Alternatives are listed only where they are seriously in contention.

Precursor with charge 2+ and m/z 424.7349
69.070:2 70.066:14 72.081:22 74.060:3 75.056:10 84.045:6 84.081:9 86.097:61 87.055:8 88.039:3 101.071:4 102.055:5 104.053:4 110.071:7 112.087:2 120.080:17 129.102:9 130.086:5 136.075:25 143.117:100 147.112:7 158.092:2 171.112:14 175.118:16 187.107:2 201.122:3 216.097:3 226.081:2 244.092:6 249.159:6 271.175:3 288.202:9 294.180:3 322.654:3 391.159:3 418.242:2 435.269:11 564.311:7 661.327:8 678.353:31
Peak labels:
- 84.045: imm. E-H2O
- 86.097: imm. L/I
- 87.055: imm. N
- 102.055: imm. E
- 112.087: imm. R-NH3
- 120.080: imm. F
- 143.117: a2
- 158.092: y1-NH3
- 171.112: b2
- 175.118: y1
- 216.097: internal NE-CO
- 226.081: internal NE-H2O
- 244.092: internal NE
- 271.175: y2-NH3
- 288.202: y2
- 391.159: internal NEF
- 418.242: y3-NH3
- 435.269: y3
- 564.311: y4
- 661.327: y5-NH3
- 678.353: y5
Peptide: GINEFLR
Match probability: 85%
Other possibilities: anything else, probability 15%
Modified residues: none; Elemental formula: C38H61N11O11; Theoretical neutral mass: 847.4552 Da; Error: +0.1 ppm; Bonds covered: 5 of 6; Neutral mass: 847.455 Da; Order not fixed by the main ion series: G1-I2

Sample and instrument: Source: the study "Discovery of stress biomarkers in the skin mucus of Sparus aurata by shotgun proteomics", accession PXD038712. Sample organism: Sparus aurata. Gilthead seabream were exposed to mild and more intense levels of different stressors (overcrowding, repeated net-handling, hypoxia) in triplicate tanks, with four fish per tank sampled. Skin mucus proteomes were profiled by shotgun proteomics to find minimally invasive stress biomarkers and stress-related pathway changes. Proteins were proteolysed with trypsin. Instrument for these spectra: Q Exactive.